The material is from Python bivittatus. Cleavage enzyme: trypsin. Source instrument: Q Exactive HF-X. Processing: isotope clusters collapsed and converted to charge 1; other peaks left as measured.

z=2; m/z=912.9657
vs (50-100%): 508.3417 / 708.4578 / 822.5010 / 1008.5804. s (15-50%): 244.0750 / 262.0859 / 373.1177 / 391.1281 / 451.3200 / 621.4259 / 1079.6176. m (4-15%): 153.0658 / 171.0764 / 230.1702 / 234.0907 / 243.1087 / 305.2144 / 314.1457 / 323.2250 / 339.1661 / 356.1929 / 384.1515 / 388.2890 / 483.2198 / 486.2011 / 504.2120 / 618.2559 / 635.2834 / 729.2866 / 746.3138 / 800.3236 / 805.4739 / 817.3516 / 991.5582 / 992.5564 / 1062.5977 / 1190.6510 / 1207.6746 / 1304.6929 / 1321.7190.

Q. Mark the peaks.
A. 451.3200 y1 | 508.3417 y2 | 621.4259 y3 | 708.4578 y4 | 822.5010 y5 | 1008.5804 y6 | 1079.6176 y7 | 1207.6746 y8 | 1321.7190 y9 | 262.0859 b2 | 391.1281 b3 | 504.2120 b4 | 618.2559 b5 | 746.3138 b6 | 817.3516 b7 | 805.4739 y5-NH3 | 991.5582 y6-NH3 | 1062.5977 y7-NH3 | 1190.6510 y8-NH3 | 1304.6929 y9-NH3 | 244.0750 b2-H2O | 373.1177 b3-H2O | 486.2011 b4-H2O | 729.2866 b6-NH3 | 800.3236 b7-NH3 | 234.0907 a2 | 243.1087 int NQ | 314.1457 int NQA | 356.1929 int LNQ | 305.2144 tag ion | 992.5564 y6-NH3 isotope

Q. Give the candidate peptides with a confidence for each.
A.
1. C(+57.02)TELNQAWNSLGK(+304.21), probability 0.99

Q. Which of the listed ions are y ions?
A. y1, y2, y3, y4, y5, y6, y7, y8 and y9.